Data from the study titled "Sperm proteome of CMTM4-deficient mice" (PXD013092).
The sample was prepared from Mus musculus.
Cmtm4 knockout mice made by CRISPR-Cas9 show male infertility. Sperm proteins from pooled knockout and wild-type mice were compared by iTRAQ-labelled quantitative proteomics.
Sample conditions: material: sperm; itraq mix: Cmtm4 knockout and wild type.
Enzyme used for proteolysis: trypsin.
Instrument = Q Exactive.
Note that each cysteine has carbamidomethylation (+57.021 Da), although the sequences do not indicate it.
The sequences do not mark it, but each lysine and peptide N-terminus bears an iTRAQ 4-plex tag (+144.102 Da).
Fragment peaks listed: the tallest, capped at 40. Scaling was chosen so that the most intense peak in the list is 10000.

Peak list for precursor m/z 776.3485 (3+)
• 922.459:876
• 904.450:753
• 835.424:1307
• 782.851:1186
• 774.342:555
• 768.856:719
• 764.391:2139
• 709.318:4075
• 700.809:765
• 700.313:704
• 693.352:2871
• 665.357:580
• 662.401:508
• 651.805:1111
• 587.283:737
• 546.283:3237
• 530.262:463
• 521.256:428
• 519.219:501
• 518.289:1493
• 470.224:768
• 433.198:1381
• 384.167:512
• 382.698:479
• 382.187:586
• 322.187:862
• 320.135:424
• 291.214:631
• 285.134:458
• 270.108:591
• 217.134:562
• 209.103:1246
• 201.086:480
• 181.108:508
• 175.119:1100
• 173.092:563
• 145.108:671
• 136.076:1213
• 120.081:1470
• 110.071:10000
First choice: ACGLFAASHNEDFPFHAEY
Estimated probability: 99%
Modifications: only the fixed ones; Formula: C103[13C]3H143N26[15N]O31S; Precursor error: +0.1 ppm; Intensity explained: 86%; Bonds covered: 12 of 18; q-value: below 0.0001; Protein match: aldose reductase (Akr1b10, Q8BIV6); Position in protein: 298-316; Taxon: Mus musculus; Precursor neutral mass: 2326.024 Da; Stretches of unproven order: A1-G3, P14-F15, H16-Y19
What each peak is:
* 110.07 = immonium H
* 120.08 = immonium F
* 136.08 = immonium Y
* 145.11 = tag ion
* 173.09 = internal AE-CO
* 181.11 = internal HA-CO
* 201.09 = internal AE
* 209.10 = internal HA
* 285.13 = internal FH
* 382.19 = internal PFH
* 433.20 = b3
* 518.29 = a4
* 519.22 = y4
* 521.26 = b9-H2O++
* 530.26 = b9++
* 546.28 = b4
* 587.28 = b10++
* 651.81 = b11++
* 665.36 = a5
* 693.35 = b5
* 700.31 = b12-H2O++
* 700.81 = b12-NH3++
* 709.32 = b12++
* 764.39 = b6
* 774.34 = b13-NH3++
* 782.85 = b13++
* 835.42 = b7
* 904.45 = b8-H2O
* 922.46 = b8